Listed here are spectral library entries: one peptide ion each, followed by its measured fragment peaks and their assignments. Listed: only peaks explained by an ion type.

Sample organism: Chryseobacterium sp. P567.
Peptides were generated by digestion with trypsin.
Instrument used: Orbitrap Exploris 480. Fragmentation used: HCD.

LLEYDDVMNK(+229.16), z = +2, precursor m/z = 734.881
'136.076' '1414' <immonium Y>
'199.180' '7881' <a2>
'215.139' '428' <int. LE-CO>
'227.175' '5425' <b2>
'230.170' '3967' <cleaved tag>
'231.061' '304' <int. DD>
'243.134' '1429' <int. LE>
'265.118' '1205' <int. EY-CO>
'275.103' '996' <int. EY-H2O>
'279.097' '381' <int. YD>
'293.113' '413' <int. EY>
'328.224' '202' <a3>
'330.130' '582' <int. DDV>
'356.218' '1611' <b3>
'376.276' '3445' <y1>
'390.130' '1140' <int. EYD-H2O>
'394.124' '1442' <int. YDD>
'408.141' '232' <int. EYD>
'473.292' '609' <y2-NH3>
'490.319' '5571' <y2>
'493.193' '240' <int. YDDV>
'521.224' '237' <int. LEYD>
'523.167' '587' <int. EYDD>
'604.332' '466' <y3-NH3>
'621.359' '10000' <y3>
'703.401' '209' <y4-NH3>
'720.427' '3191' <y4>
'818.427' '204' <y5-NH3>
'835.453' '3245' <y5>
'932.466' '188' <y6-H2O>
'933.456' '294' <y6-NH3>
'950.480' '3936' <y6>
'1095.531' '184' <y7-H2O>
'1096.521' '202' <y7-NH3>
'1113.544' '3120' <y7>
'1224.577' '528' <y8-H2O>
'1242.587' '1893' <y8>
Conf.: 0.99

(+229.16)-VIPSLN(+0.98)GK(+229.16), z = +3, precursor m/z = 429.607
'145.061' '347' <int. N(+0.98)G-CO>
'157.097' '160' <int. PS-CO>
'167.081' '614' <int. PS-H2O>
'173.056' '237' <int. N(+0.98)G>
'185.091' '163' <int. PS>
'188.641' '170' <y1++>
'217.152' '465' <y2++>
'229.118' '128' <int. LN(+0.98)>
'230.170' '2064' <cleaved tag>
'274.665' '377' <y3++>
'301.243' '1023' <a1>
'329.238' '4526' <b1>
'376.276' '2118' <y1>
'414.328' '810' <a2>
'433.297' '5835' <y2>
'442.322' '9893' <b2>
'530.313' '881' <y3-H2O>
'531.296' '693' <y3-NH3>
'539.375' '396' <b3>
'548.323' '10000' <y3>
'598.412' '1505' <a4>
'608.396' '4146' <b4-H2O>
'626.407' '5581' <b4>
'643.397' '129' <y4-H2O>
'661.408' '618' <y4>
'711.495' '363' <a5>
'730.429' '202' <y5-H2O>
'739.489' '134' <b5>
'748.440' '327' <y5>
Conf.: 0.99